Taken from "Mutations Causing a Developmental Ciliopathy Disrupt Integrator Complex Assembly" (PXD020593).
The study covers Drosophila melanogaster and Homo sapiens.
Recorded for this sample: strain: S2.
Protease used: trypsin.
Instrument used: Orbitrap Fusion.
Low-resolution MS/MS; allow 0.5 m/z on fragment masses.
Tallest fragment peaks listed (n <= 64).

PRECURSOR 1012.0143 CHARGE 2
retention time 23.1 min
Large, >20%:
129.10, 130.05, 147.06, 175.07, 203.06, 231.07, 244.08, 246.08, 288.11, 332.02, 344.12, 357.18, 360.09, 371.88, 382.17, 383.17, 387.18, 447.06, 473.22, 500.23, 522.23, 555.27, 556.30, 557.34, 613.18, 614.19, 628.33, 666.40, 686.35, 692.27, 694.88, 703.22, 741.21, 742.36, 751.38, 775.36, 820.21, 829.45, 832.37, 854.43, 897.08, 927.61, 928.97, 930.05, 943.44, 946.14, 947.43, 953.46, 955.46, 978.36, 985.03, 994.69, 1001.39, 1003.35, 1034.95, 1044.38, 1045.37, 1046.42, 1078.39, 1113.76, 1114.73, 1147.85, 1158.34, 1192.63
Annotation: y1 at 147.06, y2 at 246.08, y4 at 522.23, y6 at 692.27, y10 at 978.36, y12 at 1192.63, y16++ at 832.37, y17++ at 897.08, b2 at 231.07, b3 at 360.09, b4 at 473.22, b6 at 703.22, b13++ at 666.40, a2 at 203.06, a3 at 332.02
Candidate peptides:
1. TEELTEKDVGTGAGLFEVK (confidence 99%)
Mods: none; Formula: C88H143N21O33; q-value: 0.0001; Protein: T-complex protein 1 subunit gamma (CCT3, P48605); Position in protein: 337-355; Measured neutral mass: 2022.014 Da; Residues the ladder does not order: T1-E2, T5-E6, D8-V9, G10-A13, G14-L15, F16-E17